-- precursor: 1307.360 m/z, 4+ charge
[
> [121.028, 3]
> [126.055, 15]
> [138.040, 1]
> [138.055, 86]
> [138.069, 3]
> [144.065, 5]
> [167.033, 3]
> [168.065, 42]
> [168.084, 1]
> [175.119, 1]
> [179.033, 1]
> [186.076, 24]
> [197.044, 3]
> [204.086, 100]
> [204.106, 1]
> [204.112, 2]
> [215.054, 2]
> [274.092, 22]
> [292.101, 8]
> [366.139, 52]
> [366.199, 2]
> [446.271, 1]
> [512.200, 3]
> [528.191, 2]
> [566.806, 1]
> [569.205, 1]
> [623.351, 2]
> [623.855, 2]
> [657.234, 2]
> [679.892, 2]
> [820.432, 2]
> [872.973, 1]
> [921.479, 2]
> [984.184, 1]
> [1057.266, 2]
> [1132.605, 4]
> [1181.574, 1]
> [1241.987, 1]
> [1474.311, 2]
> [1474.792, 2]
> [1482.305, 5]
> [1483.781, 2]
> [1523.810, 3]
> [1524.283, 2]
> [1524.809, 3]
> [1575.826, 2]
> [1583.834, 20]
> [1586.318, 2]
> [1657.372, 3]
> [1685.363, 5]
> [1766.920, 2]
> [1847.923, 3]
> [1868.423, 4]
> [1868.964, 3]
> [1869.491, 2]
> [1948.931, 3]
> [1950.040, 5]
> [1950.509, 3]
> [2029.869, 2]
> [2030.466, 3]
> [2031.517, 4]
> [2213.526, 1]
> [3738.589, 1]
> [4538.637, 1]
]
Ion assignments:
175.12 y1
446.27 y4
820.43 y7
921.48 y8
1132.61 b10
566.81 b10^2
623.35 b11^2
679.89 b12^2
872.97 b16^2
138.06 HexNAc fragment
144.07 HexNAc fragment
168.07 HexNAc-2H2O
186.08 HexNAc-H2O
204.09 HexNAc
274.09 NeuAc-H2O
292.10 NeuAc
366.14 HexHexNAc
512.20 HexHexNAcFuc
528.19 Hex2HexNAc
657.23 HexHexNAcNeuAc
1482.31 Y0^2
1583.83 Y1^2
1685.36 Y2^2
623.86 b11^2 M+1
Top candidate: LSLHRPALEDLLLGSEAN(HexNAc5Hex5Fuc1NeuAc1)LTC(cam)TLTGLR
Assignment confidence: 90%
Chemical formula: C215H361N43O103S
Theoretical neutral mass: 5225.4053 Da
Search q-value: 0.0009
Observed mass: 5225.411 Da

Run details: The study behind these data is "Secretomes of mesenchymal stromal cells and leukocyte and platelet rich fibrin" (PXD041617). Derived from Homo sapiens. Recorded for this sample: material: L-PRF conditioned medium; extract: conditioned medium, 3 kDa ultrafiltration. Digestion of the proteins employed trypsin. Spectra were recorded on LTQ Orbitrap Elite using HCD fragmentation.